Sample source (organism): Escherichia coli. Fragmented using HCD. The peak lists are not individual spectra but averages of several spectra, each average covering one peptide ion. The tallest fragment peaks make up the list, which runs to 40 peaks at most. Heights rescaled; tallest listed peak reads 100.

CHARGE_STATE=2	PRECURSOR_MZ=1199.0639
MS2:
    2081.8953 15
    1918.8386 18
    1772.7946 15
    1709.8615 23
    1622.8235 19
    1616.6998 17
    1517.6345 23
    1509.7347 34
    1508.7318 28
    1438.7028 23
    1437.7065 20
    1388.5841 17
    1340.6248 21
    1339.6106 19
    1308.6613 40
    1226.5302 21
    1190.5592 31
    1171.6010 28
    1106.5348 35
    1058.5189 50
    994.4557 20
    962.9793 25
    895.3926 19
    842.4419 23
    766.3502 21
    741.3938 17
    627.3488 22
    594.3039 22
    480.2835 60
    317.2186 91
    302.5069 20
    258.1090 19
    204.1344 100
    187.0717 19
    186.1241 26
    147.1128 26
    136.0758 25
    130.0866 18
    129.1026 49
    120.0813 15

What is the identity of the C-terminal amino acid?
It is lysine (K).

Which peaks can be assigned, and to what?
Imm-F 120.0813
y1-H2O 129.1026
y1-NH3 130.0866
Imm-Y 136.0758
y1 147.1128
y2-H2O 186.1241
b2 187.0717
y2 204.1344
b3 258.1090
y3 317.2186
y4 480.2835
y5 627.3488
y6 741.3938
y7 842.4419
y9 1058.5189
y10 1171.6010
precursor-NH3++ 1190.5592
b12 1226.5302
y11 1308.6613
b13 1339.6106
b13 iso1 1340.6248
y12 1437.7065
y12 iso1 1438.7028
y13 1508.7318
y13 iso1 1509.7347

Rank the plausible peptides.
ADATDNTSLAEHLSETNFYLGK
Estimated confidence: 0.99